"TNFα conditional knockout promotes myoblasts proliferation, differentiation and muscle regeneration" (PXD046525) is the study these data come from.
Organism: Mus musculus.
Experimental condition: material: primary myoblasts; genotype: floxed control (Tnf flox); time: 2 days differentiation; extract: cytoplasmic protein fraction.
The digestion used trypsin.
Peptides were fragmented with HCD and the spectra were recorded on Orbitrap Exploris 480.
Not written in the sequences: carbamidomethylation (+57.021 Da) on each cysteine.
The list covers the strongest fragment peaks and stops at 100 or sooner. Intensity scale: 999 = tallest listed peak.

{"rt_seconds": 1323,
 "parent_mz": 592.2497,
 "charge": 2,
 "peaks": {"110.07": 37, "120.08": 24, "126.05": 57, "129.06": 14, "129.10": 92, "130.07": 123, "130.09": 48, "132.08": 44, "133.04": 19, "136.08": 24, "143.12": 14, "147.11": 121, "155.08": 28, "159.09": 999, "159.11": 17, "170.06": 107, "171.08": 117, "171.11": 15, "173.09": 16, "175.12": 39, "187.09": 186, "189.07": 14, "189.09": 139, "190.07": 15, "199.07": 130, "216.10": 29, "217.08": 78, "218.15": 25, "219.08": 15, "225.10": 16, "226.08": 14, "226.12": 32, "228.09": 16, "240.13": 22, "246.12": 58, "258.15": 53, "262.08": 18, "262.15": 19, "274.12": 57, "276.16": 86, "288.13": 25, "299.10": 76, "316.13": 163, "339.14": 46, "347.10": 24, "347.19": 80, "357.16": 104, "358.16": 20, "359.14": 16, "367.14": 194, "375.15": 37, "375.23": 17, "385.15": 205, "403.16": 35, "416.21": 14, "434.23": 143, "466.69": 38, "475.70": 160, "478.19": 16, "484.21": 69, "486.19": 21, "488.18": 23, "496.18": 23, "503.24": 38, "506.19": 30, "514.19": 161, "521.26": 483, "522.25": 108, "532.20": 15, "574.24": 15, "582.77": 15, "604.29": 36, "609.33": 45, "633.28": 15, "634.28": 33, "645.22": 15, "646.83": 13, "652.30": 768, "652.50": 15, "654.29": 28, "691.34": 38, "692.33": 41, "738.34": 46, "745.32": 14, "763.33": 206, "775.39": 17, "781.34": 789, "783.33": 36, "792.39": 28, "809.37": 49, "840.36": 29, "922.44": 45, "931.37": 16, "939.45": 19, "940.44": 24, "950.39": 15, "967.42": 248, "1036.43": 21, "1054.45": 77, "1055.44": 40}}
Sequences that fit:
- ESWEMSSAEK	confident, 99%
Modified residues: none
Molecular formula: C49H74N12O20S
Monoisotopic mass: 1182.4863 Da
Bonds covered: 9 of 9
Protein match: Peptidyl-prolyl cis-trans isomerase FKBP4 (Fkbp4, P30416)
Position in protein: 257-266
Measured neutral mass: 1182.485 Da
Residues the ladder does not order: none
Interpreted peaks:
imm. W	159.09
y7	781.34
y6	652.30
y5	521.26
y8	967.42
y7-H2O	763.33
b3-H2O	385.15
int(WE)	316.13
b4-H2O	514.19
y8-NH3^2	475.70
y4	434.23
a2	189.09
b2-H2O	199.07
y1	147.11
y1-H2O	129.10
y2	276.16
y3	347.19
b2	217.08
y9	1054.45
y8^2	484.21
int(SW-CO)	246.12
int(SW)	274.12
y2-H2O	258.15
y1-NH3	130.09
int(WE-CO)	288.13
b4	532.20
y8-NH3	950.39
int(MS)	219.08